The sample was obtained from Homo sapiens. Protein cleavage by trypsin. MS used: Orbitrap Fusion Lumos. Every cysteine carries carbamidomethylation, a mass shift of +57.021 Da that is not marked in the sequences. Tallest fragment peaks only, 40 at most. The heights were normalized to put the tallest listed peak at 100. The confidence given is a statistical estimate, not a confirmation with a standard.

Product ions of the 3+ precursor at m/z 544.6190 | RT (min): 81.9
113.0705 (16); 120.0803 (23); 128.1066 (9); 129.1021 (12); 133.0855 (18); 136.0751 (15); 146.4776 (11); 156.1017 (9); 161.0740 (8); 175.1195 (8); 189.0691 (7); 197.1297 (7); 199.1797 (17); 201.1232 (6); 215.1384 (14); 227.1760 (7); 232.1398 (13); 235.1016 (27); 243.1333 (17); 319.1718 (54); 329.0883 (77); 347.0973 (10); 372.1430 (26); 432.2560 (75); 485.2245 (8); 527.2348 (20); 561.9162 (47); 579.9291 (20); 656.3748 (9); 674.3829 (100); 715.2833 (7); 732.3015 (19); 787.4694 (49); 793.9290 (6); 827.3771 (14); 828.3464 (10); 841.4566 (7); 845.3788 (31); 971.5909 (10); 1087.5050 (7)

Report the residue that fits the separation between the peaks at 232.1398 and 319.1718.
Taking the difference yields 87.0320, in agreement with serine (S), residue mass 87.0320.

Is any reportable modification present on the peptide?
No, there is none to report.

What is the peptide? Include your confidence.
GMGTNEAAIIEILSGR, probability 99%

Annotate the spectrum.
161.07 = a2; 175.12 = y1; 189.07 = b2; 199.18 = int II-CO; 201.12 = int LS; 215.14 = int IE-CO; 227.18 = int II; 232.14 = y2; 243.13 = int IE; 319.17 = y3; 432.26 = y4; 656.37 = y6-H2O; 674.38 = y6; 715.28 = b8-NH3; 732.30 = b8; 787.47 = y7; 827.38 = b9-H2O; 828.35 = b9-NH3; 845.38 = b9; 971.59 = y9; 1087.51 = b11

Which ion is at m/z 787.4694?
At m/z 787.4694: y7, corresponding to the last 7 residues (IEILSGR), charge 1+.

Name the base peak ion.
What appears at m/z 674.3829 is y6, namely the last 6 residues (EILSGR), charge 1+.

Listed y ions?
y1, y2, y3, y4, y6, y7 and y9.